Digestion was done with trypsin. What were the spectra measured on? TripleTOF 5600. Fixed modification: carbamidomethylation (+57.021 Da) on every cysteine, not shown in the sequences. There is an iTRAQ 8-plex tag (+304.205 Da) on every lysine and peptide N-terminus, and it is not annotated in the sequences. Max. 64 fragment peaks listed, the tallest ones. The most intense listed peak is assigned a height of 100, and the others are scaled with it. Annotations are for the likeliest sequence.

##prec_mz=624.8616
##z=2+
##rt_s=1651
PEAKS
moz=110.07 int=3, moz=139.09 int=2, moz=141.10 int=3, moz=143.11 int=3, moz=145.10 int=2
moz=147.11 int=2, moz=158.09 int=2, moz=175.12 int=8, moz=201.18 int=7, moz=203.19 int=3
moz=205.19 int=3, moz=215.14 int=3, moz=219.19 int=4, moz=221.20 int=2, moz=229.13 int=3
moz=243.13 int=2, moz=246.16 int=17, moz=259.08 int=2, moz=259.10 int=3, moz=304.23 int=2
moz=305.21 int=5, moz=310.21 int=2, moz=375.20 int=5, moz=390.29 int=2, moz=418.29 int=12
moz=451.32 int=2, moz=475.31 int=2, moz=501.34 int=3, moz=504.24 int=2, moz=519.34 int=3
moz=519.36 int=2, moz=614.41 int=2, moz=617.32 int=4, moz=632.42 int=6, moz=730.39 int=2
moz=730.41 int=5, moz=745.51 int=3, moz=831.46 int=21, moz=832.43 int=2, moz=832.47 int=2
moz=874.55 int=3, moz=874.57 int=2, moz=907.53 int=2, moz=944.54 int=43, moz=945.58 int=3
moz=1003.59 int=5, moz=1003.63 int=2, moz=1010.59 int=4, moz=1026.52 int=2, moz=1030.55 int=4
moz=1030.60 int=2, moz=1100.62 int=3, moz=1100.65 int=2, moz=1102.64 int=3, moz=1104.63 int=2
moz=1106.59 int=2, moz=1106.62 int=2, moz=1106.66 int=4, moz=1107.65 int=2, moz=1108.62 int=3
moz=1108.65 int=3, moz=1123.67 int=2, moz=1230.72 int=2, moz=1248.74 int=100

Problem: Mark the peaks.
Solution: 175.12: y1; 246.16: y2; 375.20: y3; 504.24: y4; 617.32: y5; 730.41: y6; 831.46: y7; 418.29: b1; 519.34: b2; 632.42: b3; 745.51: b4; 874.55: b5; 1003.59: b6; 158.09: y1-17; 229.13: y2-17; 501.34: b2-18; 614.41: b3-18; 390.29: a1; 1248.74: parent; 305.21: cleaved tag; 832.47: y7+i

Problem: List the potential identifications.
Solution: LTIIEEAR
Certainty: almost certain, 99%

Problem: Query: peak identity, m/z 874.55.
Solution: Ion: b5. m/z: 874.55. Corresponds to the first 5 residues (LTIIE), charge 1+.

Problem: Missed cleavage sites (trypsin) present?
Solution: Count: 0.